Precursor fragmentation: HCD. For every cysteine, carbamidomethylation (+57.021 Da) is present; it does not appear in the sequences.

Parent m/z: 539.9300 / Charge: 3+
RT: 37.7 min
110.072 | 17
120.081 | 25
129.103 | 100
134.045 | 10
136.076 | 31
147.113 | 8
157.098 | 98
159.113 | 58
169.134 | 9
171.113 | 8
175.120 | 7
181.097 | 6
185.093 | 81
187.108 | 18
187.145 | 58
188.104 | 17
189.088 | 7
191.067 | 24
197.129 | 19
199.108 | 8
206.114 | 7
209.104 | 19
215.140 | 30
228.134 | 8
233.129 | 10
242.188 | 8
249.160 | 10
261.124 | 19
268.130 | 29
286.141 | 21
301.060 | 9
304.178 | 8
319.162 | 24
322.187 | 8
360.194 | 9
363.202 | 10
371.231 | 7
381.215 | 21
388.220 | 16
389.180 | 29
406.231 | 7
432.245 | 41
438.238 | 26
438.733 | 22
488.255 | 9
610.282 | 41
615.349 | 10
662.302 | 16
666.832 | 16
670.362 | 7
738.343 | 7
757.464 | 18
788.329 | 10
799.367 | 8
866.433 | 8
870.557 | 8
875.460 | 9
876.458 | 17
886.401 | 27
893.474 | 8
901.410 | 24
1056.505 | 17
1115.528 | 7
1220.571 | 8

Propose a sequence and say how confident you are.
SPTLYGISHDDLKGD
Probability correct: 99%

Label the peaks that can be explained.
157.10 = a2, 185.09 = b2, 187.15 = int. TL-28, 432.25 = y4, 610.28 = y11^2, 136.08 = immonium Y, 215.14 = int. TL, 268.13 = b3-18, 886.40 = y8, 319.16 = y3, 191.07 = y2, 381.22 = b4-18, 286.14 = b3, 197.13 = int. TL-18, 110.07 = immonium H, 1056.51 = y10, 662.30 = y6, 666.83 = y12^2, 134.05 = y1, 171.11 = int. GI, 799.37 = y7, 242.19 = int. LK, 199.11 = int. PT, 181.10 = int. PT-18

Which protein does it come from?
U5 small nuclear ribonucleoprotein 200 kDa helicase (SNRNP200, O75643), residues 932 to 946.

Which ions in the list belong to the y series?
y1, y2, y3, y4, y6, y7, y8, y10, y11 and y12.

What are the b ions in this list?
b2 and b3.